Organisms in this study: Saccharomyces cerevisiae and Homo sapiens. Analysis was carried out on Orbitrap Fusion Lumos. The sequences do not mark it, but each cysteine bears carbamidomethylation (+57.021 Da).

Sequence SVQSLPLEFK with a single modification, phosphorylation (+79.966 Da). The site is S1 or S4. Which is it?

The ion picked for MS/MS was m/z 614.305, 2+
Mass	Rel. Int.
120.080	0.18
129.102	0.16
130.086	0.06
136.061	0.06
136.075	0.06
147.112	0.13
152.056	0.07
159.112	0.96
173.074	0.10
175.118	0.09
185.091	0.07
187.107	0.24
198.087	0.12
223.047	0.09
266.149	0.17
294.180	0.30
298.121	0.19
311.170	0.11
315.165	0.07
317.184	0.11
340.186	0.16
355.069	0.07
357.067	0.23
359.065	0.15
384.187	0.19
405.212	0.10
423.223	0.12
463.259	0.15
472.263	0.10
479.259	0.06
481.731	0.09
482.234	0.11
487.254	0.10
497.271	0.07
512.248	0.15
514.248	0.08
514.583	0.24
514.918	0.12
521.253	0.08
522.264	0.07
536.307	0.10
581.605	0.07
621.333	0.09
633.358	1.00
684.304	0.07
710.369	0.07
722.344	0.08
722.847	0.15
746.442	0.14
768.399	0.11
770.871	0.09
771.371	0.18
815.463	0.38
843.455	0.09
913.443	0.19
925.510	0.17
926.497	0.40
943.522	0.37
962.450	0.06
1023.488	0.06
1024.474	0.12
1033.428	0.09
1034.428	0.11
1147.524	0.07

Ion(s) b2 at 187.107, y8²⁺ at 521.253 and y7 at 913.443: match for S4, no match for S1. It sits on S4: SVQS[Phospho]LPLEFK.

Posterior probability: 99%
Fragment annotation:
ion	m/z
y1	147.11
y2	294.18
y3	423.22
y4	536.31
y5	633.36
y5²⁺	317.18
y6	746.44
y7	913.44
y8²⁺	521.25
b2	187.11
b3	315.17
y1-H2O	129.10
y1-NH3	130.09
y3-H2O	405.21
y7-H3PO4	815.46
y8-H3PO4	943.52
y8-H2O	1023.49
y8-NH3	1024.47
y8-H3PO4²⁺	472.26
y8-H2O²⁺	512.25
b4-H3PO4	384.19
b5-H3PO4	497.27
a2	159.11
PLE internal	340.19
PLEF internal	487.25
F immonium	120.08